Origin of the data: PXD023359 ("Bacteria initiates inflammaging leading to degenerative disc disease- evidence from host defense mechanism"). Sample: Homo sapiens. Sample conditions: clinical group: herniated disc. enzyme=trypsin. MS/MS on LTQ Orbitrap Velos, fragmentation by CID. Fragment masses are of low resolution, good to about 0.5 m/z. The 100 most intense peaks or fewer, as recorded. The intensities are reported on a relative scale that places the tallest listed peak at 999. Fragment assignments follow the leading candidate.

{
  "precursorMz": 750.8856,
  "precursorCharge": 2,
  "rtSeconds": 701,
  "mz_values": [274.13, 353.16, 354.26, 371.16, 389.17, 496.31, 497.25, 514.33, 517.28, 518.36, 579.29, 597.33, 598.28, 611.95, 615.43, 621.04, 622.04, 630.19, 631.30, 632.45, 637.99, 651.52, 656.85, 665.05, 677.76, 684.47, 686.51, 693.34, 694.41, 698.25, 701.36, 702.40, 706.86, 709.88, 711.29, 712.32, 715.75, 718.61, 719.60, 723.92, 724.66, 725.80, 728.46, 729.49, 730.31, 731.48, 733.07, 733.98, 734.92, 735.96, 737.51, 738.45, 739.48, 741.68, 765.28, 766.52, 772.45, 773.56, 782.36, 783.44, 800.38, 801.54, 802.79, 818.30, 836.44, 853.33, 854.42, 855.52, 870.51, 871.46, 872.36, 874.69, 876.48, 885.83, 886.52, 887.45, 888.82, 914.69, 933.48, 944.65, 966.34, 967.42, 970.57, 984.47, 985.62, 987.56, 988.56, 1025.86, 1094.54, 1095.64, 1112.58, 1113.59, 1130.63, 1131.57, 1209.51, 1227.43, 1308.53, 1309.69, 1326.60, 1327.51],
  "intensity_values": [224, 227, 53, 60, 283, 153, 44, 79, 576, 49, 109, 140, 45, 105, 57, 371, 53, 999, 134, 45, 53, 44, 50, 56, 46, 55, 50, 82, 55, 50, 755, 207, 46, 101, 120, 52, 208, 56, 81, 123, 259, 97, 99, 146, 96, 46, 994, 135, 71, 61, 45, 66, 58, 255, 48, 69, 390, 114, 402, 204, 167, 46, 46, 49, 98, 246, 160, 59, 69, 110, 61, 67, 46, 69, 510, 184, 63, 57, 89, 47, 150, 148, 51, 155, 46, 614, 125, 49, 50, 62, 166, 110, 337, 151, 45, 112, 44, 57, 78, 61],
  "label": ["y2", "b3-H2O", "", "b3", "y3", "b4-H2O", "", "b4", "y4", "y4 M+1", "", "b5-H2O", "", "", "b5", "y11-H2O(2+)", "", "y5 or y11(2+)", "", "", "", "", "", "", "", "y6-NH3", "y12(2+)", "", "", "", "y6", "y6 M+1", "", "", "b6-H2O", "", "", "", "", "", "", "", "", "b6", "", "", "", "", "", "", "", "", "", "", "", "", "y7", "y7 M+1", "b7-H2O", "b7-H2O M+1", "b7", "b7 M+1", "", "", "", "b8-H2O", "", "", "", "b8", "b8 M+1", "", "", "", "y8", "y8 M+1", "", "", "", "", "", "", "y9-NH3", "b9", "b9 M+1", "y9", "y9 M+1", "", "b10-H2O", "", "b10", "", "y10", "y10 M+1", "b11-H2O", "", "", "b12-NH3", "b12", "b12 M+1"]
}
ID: ELQE[Methyl]TNAALQDVR - 90%
Modifications: methylation on E4; Formula: C62H105N19O24; Cleavages seen: 11 of 12; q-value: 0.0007; From protein: Cartilage oligomeric matrix protein (COMP, P49747); Position in protein: 37-49; Organism: Homo sapiens; Precursor neutral mass: 1499.757 Da; Residues whose order the peaks leave open: L2-Q3